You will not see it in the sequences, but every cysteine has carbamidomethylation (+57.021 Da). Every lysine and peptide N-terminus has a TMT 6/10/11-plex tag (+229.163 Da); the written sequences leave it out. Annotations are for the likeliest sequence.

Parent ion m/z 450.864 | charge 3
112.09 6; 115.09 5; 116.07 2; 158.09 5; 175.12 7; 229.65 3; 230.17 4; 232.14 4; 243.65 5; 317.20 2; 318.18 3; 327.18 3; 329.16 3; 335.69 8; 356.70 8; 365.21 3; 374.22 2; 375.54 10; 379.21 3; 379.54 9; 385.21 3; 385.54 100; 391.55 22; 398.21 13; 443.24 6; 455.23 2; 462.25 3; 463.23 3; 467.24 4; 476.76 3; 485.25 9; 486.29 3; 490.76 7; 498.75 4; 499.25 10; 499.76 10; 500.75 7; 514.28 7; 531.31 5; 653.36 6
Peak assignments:
- 175.12: y1
- 232.14: y2
- 317.20: b1
- 374.22: b2
- 158.09: y1-NH3
- 398.21: y4-H3PO4
- 485.25: y5-H3PO4
- 356.70: y7-H3PO4 2+
- 443.24: b3-H3PO4
- 514.28: b4-H3PO4
- 335.69: b5-H3PO4 2+
- 379.21: b6-H3PO4 2+
- 112.09: R-NH3 immonium
- 230.17: cleaved tag
Best candidate: SGS(ph)ARSPS(ph)GR, probability 0.80; else SGS(ph)ARS(ph)PSGR, probability 0.15
The fragments leave the site open.
Source protein: Uncharacterized protein (CHLRE_08g367250v5, A0A2K3DGY1)
Location: 4-13
Neutral mass: 1349.570 Da

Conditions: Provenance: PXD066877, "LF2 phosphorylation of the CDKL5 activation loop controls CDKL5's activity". Derived from Chlamydomonas reinhardtii. Experimental condition: method: TMT 6-plex, Q Exactive Plus. The sample was digested using trypsin. The fragments were produced by HCD.